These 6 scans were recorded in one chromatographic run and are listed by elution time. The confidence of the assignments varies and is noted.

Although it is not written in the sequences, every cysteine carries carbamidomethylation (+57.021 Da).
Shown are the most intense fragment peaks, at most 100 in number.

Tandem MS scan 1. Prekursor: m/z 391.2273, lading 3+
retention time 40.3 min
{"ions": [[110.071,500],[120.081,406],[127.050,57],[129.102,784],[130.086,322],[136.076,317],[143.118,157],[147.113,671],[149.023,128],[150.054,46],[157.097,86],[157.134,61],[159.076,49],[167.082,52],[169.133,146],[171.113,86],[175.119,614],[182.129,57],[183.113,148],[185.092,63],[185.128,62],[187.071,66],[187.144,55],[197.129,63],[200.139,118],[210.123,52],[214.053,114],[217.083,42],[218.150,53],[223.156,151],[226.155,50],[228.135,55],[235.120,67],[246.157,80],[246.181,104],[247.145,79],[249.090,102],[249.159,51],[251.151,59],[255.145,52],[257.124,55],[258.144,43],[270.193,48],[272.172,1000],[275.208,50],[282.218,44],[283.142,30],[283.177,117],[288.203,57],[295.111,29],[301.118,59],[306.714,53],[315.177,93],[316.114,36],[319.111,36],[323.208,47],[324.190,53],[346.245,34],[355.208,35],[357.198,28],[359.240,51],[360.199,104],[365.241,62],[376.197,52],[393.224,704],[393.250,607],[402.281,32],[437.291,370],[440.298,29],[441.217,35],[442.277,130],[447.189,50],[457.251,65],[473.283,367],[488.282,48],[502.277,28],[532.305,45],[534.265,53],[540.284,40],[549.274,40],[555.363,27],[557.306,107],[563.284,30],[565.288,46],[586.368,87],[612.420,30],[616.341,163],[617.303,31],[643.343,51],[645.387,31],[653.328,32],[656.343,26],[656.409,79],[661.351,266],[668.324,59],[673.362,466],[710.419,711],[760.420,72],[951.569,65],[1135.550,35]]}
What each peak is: [(147.113, "y1"), (275.208, "y2"), (346.245, "y3"), (661.351, "y6"), (760.420, "y7"), (228.135, "b2"), (129.102, "y1-H2O"), (130.086, "y1-NH3"), (643.343, "y6-H2O"), (210.123, "b2-H2O"), (323.208, "b3-H2O"), (324.190, "b3-NH3"), (200.139, "a2")]
Suggested sequence: QVLAVGEEAKK
Conf.: 0.85
Other contenders: other, probability 0.15
Mods: none; Intensity explained: 19%

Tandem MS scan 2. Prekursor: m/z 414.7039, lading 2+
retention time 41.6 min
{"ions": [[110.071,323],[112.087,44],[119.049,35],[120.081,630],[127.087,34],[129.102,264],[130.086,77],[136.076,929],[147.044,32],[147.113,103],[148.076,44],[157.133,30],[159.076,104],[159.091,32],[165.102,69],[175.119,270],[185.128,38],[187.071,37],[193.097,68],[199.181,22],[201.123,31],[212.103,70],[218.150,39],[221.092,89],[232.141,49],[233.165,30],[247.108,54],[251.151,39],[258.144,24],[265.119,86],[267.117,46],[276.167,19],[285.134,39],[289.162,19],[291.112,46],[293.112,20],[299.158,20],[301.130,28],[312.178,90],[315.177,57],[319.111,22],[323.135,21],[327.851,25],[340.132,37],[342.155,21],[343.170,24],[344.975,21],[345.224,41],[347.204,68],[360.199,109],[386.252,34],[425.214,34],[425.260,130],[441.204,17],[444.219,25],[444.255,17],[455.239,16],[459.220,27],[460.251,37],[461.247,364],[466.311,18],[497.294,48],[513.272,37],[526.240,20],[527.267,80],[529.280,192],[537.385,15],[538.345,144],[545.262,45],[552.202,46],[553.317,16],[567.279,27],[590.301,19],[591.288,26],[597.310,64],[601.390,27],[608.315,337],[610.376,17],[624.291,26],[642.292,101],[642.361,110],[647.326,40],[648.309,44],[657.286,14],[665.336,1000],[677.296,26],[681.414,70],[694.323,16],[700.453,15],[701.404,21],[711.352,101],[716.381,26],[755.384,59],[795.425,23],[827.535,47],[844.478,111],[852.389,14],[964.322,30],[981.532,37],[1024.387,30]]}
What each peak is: [(175.119, "y1"), (232.141, "y2"), (360.199, "y3"), (461.247, "y4"), (608.315, "y5"), (665.336, "y6"), (221.092, "b2"), (343.170, "y3-NH3"), (444.219, "y4-NH3"), (590.301, "y5-H2O"), (591.288, "y5-NH3"), (647.326, "y6-H2O"), (648.309, "y6-NH3"), (193.097, "a2"), (112.087, "R-NH3 immonium"), (120.081, "F immonium"), (136.076, "Y immonium")]
Suggested sequence: YGFTQGR
Conf.: 0.98
Mods: none; Intensity explained: 49%
Probable co-eluting peptide: FLHYALGHRK (3+), giving y1 147.113, y4 497.294, y5 610.376, y6 681.414, y7 844.478, y8 981.532

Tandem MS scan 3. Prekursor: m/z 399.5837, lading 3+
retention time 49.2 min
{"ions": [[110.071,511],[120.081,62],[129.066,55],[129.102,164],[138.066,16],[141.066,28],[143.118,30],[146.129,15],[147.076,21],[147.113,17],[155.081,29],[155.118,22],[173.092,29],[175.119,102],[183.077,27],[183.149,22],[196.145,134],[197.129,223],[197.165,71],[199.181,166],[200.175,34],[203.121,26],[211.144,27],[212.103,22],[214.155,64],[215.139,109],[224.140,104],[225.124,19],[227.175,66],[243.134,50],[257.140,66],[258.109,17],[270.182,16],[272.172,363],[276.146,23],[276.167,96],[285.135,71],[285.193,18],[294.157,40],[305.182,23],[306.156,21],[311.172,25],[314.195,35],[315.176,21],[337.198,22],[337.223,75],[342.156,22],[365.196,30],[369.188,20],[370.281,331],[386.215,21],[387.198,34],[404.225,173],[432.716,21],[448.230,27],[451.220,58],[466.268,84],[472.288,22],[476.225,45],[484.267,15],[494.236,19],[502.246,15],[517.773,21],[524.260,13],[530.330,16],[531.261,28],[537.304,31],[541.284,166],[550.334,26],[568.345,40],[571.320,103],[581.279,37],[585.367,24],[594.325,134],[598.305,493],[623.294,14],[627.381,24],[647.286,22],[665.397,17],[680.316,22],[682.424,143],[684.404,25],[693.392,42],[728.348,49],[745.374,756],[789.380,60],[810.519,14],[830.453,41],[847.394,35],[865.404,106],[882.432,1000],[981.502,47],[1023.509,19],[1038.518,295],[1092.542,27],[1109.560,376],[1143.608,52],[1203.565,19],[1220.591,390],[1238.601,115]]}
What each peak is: [(175.119, "y1"), (272.172, "y2"), (472.288, "y4"), (585.367, "y5"), (682.424, "y6"), (810.519, "y7"), (568.345, "y5-NH3"), (665.397, "y6-NH3"), (147.076, "a2")]
Suggested sequence: SSLVKPIVTPR
Conf.: 0.75
Other contenders: other, probability 0.25

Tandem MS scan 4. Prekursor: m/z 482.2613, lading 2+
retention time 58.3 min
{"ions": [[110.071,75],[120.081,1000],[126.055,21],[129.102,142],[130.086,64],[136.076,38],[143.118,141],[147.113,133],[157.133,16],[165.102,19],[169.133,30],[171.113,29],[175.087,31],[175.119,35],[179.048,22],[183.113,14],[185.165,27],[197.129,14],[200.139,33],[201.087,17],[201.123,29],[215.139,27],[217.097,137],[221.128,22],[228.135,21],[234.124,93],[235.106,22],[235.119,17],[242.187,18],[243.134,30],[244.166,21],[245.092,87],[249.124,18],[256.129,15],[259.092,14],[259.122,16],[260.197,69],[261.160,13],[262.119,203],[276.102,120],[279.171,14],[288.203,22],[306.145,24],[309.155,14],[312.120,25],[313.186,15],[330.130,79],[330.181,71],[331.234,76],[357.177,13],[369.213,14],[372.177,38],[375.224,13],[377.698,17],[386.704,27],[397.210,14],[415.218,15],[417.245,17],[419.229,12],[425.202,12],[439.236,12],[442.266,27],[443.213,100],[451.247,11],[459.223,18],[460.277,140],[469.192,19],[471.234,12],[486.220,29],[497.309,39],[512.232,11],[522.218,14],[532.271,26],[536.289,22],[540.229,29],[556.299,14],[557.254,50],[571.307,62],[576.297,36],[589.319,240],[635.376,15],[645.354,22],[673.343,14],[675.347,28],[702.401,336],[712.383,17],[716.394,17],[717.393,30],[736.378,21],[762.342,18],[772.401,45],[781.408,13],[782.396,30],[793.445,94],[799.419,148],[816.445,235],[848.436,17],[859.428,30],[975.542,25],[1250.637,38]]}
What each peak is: [(147.113, "y1"), (260.197, "y2"), (331.234, "y3"), (460.277, "y4"), (589.319, "y5"), (702.401, "y6"), (816.445, "y7"), (262.119, "b2"), (129.102, "y1-H2O"), (130.086, "y1-NH3"), (242.187, "y2-H2O"), (442.266, "y4-H2O"), (571.307, "y5-H2O"), (799.419, "y7-NH3"), (245.092, "b2-NH3"), (234.124, "a2"), (200.139, "NI-CO internal"), (201.087, "EA internal"), (215.139, "IE-CO internal"), (228.135, "NI internal"), (243.134, "IE internal"), (259.092, "EE internal"), (312.120, "EEA-H2O internal"), (330.130, "EEA internal"), (357.177, "NIE internal"), (372.177, "IEE internal"), (443.213, "IEEA internal"), (486.220, "NIEE internal"), (120.081, "F immonium")]
Suggested sequence: FNIEEAIK
Conf.: 0.99
Mods: none; Intensity explained: 63%

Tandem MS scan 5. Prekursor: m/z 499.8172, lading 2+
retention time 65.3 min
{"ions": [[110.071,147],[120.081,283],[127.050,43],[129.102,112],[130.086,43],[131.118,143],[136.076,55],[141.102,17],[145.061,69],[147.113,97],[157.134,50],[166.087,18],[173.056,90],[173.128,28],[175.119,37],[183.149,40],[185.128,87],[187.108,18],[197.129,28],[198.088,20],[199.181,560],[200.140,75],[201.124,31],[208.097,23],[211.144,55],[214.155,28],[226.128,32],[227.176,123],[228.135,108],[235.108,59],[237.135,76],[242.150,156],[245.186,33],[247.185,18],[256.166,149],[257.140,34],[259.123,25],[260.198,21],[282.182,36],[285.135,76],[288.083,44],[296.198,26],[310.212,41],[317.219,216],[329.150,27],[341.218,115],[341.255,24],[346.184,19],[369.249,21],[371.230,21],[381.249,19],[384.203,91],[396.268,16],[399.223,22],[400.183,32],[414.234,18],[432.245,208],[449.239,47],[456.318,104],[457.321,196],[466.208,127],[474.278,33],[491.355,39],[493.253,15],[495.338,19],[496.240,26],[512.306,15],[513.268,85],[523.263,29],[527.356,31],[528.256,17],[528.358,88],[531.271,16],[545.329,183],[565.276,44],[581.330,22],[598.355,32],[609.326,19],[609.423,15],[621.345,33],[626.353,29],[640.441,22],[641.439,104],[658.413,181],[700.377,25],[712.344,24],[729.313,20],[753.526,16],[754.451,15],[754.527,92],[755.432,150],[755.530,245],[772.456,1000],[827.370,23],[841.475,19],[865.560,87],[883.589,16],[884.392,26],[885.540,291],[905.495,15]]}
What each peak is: [(147.113, "y1"), (260.198, "y2"), (317.219, "y3"), (432.245, "y4"), (545.329, "y5"), (658.413, "y6"), (772.456, "y7"), (885.540, "y8"), (227.176, "b2"), (341.218, "b3"), (129.102, "y1-H2O"), (130.086, "y1-NH3"), (414.234, "y4-H2O"), (754.451, "y7-H2O"), (755.432, "y7-NH3"), (199.181, "a2"), (145.061, "DG-CO internal"), (173.056, "DG internal"), (200.140, "IN-CO internal"), (228.135, "IN internal"), (399.223, "LIDG internal")]
Suggested sequence: IINLIDGLK
Conf.: 0.99
Mods: none; Intensity explained: 48%

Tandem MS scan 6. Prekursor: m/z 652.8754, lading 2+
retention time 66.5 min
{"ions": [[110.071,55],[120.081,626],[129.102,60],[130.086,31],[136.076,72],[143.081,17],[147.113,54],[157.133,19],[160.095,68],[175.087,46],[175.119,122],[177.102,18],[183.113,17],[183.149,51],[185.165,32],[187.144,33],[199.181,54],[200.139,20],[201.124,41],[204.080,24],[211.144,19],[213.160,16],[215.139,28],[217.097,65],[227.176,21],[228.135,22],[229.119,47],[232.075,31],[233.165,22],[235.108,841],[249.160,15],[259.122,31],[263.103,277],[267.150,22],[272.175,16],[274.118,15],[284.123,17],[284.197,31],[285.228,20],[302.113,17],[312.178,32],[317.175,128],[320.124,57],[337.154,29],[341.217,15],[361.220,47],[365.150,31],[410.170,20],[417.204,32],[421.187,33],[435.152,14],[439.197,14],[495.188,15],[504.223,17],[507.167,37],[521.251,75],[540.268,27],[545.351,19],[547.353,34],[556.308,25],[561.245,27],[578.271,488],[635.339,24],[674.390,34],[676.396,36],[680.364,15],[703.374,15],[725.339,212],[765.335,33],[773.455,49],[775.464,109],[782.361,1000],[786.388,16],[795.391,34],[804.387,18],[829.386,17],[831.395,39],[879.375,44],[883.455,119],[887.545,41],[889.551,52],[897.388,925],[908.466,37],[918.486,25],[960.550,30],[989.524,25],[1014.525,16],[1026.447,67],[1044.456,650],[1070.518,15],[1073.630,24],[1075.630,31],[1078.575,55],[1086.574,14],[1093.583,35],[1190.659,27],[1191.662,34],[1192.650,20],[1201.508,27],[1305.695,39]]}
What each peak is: [(147.113, "y1"), (680.364, "y5"), (795.391, "y6"), (908.466, "y7"), (1078.575, "y9"), (1191.662, "y10"), (227.176, "b2"), (284.197, "b3"), (129.102, "y1-H2O"), (130.086, "y1-NH3"), (199.181, "a2"), (136.076, "Y immonium")]
Suggested sequence: ILGLIDYEQIK
Conf.: 0.70
Other contenders: other, probability 0.30

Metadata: The protein sample was treated with trypsin for digestion. The instrument was Orbitrap Exploris 480.